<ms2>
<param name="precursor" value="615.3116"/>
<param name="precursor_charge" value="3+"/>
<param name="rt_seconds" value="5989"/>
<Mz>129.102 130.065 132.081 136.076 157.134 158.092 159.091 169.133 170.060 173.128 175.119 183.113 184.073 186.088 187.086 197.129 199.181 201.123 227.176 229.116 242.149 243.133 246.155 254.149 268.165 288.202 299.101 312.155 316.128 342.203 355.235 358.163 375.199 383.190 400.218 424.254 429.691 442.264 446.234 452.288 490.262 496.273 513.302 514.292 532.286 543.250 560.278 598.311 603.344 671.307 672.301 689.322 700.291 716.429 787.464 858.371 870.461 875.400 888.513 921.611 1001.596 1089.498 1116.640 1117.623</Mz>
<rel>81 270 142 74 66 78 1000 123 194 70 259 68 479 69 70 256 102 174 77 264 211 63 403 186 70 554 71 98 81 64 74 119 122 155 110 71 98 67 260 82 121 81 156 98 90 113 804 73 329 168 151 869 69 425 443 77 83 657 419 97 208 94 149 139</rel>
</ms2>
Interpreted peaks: 159.091: imm W, 689.322: y6, 560.278: y5, 875.400: y7, 246.155: y2, 446.234: y4, 175.119: y1, 242.149: internal LQ, 254.149: b3-H2O, 201.123: internal SL, 671.307: y6-H2O, 513.302: b5, 383.190: b4-NH3, 672.301: y6-NH3, 375.199: y3, 358.163: internal LED, 543.250: y5-NH3, 400.218: b4, 199.181: internal LL-CO, 429.691: y7-NH3++, 1089.498: y9, 870.461: b8, 496.273: b5-NH3, 316.128: internal WE, 158.092: y1-NH3, 227.176: internal LL, 858.371: y7-NH3, 355.235: internal LQL, 173.128: internal SL-CO, 186.088: internal NA, 183.113: internal SL-H2O, 442.264: internal SLQL, 243.133: internal LE
Candidate: ASLQLLEDVWENAEAR
Match confidence: 99%
Alternatives: none found
Mods: none
Formula: C80H126N22O28
Precursor mass error: +1.0 ppm
Bonds covered: 11 of 15
From protein: ADP-ribosyltransferase 3 (inactive) (ART3, A0AC11DXY8)
Location: 61-76
Taxon: Ovis aries

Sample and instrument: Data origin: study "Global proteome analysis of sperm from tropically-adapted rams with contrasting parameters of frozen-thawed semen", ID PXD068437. Sample species: Ovis aries. Recorded for this sample: strain: hair sheep. Peptides were produced with trypsin as the protease. MS used: Q Exactive Plus.